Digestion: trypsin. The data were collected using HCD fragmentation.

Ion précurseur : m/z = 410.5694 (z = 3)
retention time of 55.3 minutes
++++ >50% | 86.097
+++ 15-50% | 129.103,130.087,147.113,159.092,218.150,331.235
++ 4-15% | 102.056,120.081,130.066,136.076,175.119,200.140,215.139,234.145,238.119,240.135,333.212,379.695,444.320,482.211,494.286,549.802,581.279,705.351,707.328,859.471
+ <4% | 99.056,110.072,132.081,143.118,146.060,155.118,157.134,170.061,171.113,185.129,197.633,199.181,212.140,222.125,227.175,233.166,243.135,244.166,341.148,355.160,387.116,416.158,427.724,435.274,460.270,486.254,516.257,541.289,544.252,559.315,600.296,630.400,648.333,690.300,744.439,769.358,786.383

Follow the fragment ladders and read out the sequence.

Converting the precursor at m/z 410.5694 (3+) to neutral mass gives 1228.686 Da.

y ions, from the C-terminus, starting at water plus a proton (19.018):
y1 147.113: +128.095 = K
y2 218.150: +71.037 = A
y3 331.235: +113.085 = L/I
y4 444.320: +113.085 = L/I
y5 630.400: +186.080 = W
y6 744.439: +114.039 = N
y7 859.471: +115.032 = D
Taking the last y ion from MH+ leaves 370.22 = a stretch of undetermined residues

The b series goes from the N-terminus, and its starting value is a proton (1.007):
b2 243.135: +242.128 = a gap (could be E + L/I, or K + N, in either order)
b4 486.254: +243.119 = a gap (could be D + K, or G + W, or R + S, in either order)
b5 600.296: +114.042 = N
b6 786.383: +186.087 = W

The complement of y 859.471 lies 128.09 from b 243.135: K

Combined: [242.128 Da]KDNWLLAK. These steps give only the mass of each gap. Read L as L or I.

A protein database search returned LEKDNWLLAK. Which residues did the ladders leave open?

242.128: LE, 242.127 by calculation
Whole peptide: calculated 1228.682 Da, measured 1228.686.

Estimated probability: 99%
Peak assignments: {"147.11": "y1 +K", "218.15": "y2 +A", "331.24": "y3 +L", "444.32": "y4 +L", "630.40": "y5 +W", "744.44": "y6 +N", "859.47": "y7 +D", "494.29": "y8²⁺ +K", "243.14": "b2 +LE", "486.25": "b4 +KD", "600.30": "b5 +N", "786.38": "b6 +W", "129.10": "y1-H2O", "130.09": "y1-NH3", "200.14": "y2-H2O", "549.80": "y9-H2O²⁺", "769.36": "b6-NH3", "215.14": "a2", "157.13": "LA-CO internal", "185.13": "LA internal", "199.18": "LL-CO internal", "227.18": "LL internal", "416.16": "DNW internal", "544.25": "KDNW internal", "86.10": "imm L/I", "102.06": "imm E", "159.09": "imm W"}